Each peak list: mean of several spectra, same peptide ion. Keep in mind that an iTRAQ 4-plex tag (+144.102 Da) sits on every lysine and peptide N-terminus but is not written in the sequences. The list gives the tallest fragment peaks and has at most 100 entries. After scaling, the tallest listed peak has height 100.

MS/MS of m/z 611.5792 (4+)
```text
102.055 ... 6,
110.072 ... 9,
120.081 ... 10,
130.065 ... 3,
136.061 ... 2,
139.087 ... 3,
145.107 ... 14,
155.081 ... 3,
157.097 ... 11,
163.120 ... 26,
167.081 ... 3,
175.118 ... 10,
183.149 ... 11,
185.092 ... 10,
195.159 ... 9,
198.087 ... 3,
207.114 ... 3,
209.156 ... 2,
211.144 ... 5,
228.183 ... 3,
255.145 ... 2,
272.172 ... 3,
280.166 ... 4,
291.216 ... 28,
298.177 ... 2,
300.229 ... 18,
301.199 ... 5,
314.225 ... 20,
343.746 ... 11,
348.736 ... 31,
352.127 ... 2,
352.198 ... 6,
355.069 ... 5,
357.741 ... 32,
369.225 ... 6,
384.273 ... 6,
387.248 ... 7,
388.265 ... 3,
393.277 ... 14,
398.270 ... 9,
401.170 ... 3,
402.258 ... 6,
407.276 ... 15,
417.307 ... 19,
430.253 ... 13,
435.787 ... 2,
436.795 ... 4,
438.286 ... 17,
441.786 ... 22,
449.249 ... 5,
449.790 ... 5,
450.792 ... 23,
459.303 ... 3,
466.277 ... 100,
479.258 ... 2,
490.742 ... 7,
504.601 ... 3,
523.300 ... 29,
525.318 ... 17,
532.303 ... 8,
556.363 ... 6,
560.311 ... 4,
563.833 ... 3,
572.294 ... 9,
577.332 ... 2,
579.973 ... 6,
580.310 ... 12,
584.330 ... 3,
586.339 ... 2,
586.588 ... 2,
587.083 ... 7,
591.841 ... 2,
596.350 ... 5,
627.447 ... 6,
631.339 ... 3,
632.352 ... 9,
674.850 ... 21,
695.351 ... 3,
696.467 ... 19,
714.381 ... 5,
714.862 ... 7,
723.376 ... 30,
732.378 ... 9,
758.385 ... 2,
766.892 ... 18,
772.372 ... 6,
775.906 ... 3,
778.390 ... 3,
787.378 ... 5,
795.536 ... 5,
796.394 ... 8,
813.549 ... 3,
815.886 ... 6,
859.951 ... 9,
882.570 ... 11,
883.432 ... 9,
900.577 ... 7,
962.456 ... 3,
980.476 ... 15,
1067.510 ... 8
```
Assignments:
y_1 175.118
y_2 272.172
y_3 369.225
y_4 466.277
y_10²⁺ 572.294
y_14²⁺ 772.372
y_15²⁺ 815.886
b_1 417.307
b_1²⁺ 209.156
b_3 627.447
b_3²⁺ 314.225
b_4²⁺ 357.741
b_5 813.549
b_5²⁺ 407.276
b_6 900.577
b_6²⁺ 450.792
y_2-NH3 255.145
y_3-NH3 352.198
y_4-NH3 449.249
y_6-H3PO4 632.352
y_10-H3PO4²⁺ 523.300
y_12-H3PO4²⁺ 631.339
y_13-H3PO4²⁺ 674.850
y_14-H3PO4²⁺ 723.376
y_15-H3PO4²⁺ 766.892
y_17-H3PO4²⁺ 859.951
b_4-H2O 696.467
b_4-H2O²⁺ 348.736
b_5-H2O 795.536
b_5-H2O²⁺ 398.270
b_6-H2O 882.570
b_6-H2O²⁺ 441.786
parent-H3PO4⁴⁺ 587.083
internal SP-CO 157.097
internal SP-H2O 167.081
internal PL-CO 183.149
internal SP 185.092
internal PL 211.144
internal PLS-H2O 280.166
internal PLS 298.177
internal PSTD 401.170
tag ion 145.107
Possible peptides:
  KPLSVSPSTDGLRSPS[Phospho]PPPR - 80%
  KPLSVSPSTDGLRS[Phospho]PSPPPR - 20%

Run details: The origin of the sample is Mus musculus. The fragmentation method was HCD.